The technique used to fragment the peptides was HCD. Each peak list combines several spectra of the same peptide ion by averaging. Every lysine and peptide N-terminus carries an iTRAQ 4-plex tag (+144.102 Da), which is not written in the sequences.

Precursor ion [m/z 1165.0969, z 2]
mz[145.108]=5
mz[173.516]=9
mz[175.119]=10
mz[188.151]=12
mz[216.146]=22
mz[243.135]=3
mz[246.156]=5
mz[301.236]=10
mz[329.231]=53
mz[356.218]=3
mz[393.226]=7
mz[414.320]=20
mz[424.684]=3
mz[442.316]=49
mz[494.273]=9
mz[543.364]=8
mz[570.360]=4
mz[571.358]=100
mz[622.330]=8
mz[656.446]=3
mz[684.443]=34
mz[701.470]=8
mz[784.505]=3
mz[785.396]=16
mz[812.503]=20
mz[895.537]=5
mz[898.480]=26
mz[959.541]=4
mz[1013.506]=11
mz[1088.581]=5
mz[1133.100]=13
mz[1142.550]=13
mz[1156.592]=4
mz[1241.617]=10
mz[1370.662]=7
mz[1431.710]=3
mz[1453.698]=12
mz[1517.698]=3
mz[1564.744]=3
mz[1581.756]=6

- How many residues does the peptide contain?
  It has 18 residues.

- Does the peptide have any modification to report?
  Yes (oxidation on M7).

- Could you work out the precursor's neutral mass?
  Using (m/z − 1.00728) × 2, the mass is 2328.179 Da.

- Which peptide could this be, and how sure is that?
  ALLELQM[Oxidation]EVEDIYQTFAR, probability 99%

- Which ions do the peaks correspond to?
  175.119 y1+, 246.156 y2+, 393.226 y3+, 494.273 y4+, 622.330 y5+, 785.396 y6+, 898.480 y7+, 1013.506 y8+, 1142.550 y9+, 1241.617 y10+, 1370.662 y11+, 1517.698 y12+, 216.146 b1+, 329.231 b2+, 442.316 b3+, 571.358 b4+, 684.443 b5+, 812.503 b6+, 959.541 b7+, 1088.581 b8+, 1431.710 b11+, 1453.698 y12-CH4SO+, 1581.756 y13-CH4SO+, 895.537 b7-CH4SO+, 188.151 a1+, 301.236 a2+, 414.320 a3+, 543.364 a4+, 656.446 a5+, 784.505 a6+, 1133.100 prec-CH4SO++, 1156.592 prec-NH3++, 243.135 int LE, 356.218 int LLE, 145.108 whole tag

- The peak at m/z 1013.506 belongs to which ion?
  m/z 1013.506: y8+, the last 8 residues (DIYQTFAR), charge 1+.

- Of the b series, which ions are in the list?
  b1, b2, b3, b4, b5, b6, b7, b8 and b11.